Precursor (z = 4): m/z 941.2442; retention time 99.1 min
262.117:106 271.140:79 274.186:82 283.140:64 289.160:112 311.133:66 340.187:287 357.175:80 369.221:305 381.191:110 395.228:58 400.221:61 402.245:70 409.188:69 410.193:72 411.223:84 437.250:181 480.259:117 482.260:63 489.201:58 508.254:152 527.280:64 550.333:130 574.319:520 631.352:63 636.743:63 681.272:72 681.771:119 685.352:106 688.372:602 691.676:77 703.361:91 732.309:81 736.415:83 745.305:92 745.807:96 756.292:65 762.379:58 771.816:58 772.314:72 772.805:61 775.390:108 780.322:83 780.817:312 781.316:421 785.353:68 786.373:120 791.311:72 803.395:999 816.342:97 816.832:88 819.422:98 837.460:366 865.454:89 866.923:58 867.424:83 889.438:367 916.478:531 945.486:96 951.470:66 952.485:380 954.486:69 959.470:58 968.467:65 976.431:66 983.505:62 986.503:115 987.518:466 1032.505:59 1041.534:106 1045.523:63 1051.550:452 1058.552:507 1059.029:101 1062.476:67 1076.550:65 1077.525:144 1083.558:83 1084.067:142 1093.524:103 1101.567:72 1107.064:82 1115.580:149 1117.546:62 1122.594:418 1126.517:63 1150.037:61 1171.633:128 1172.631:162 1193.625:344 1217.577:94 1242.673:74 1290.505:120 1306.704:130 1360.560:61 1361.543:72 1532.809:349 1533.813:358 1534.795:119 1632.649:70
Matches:
* GTNDKESPM(ox)PAIHKPPISLSLPELAAVDTWLYVR: fairly high, 90%
Mods: oxidation on M9
Theoretical neutral mass: 3760.9498 Da
Precursor mass error: -0.6 ppm
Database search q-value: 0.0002
Protein match: Putative dihem cytochrome c (NITMOv2_3642, A0A0K2GGR8)
Order not shown by the fragments: G1-S7, P8-K14, P15-S20, P22-E23, V33-R34
Fragment matches: 1051.550 y8, 1122.594 y9, 952.485 y7, 837.460 y6, 1533.813 y13 iso1, 1532.809 y13, 1193.625 y10, 340.187 internal LPE, 437.250 y3, 508.254 b14+++, 1115.580 b21++, 1306.704 y11, 550.333 y4, 1059.029 b20++, 819.422 b23+++, 411.223 internal PELA, 736.415 y5, 274.186 y2, 1107.064 b21-NH3++, 732.309 b7, 357.175 internal AAVD, 482.260 internal PELAA, 395.228 internal PPIS

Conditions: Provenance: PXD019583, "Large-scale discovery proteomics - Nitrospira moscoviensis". The origin of the sample is Nitrospira moscoviensis. Sample details: run type: fraction series; strain: M-1; genome: NZ_CP011801.1; material: cells; medium: NOB mineral salts medium with nitrite; setting: membrane bioreactor, steady state; extract: soluble protein fraction, high pH reversed-phase fractionated; fraction: high pH fraction 6. enzyme=trypsin. Run on Q Exactive.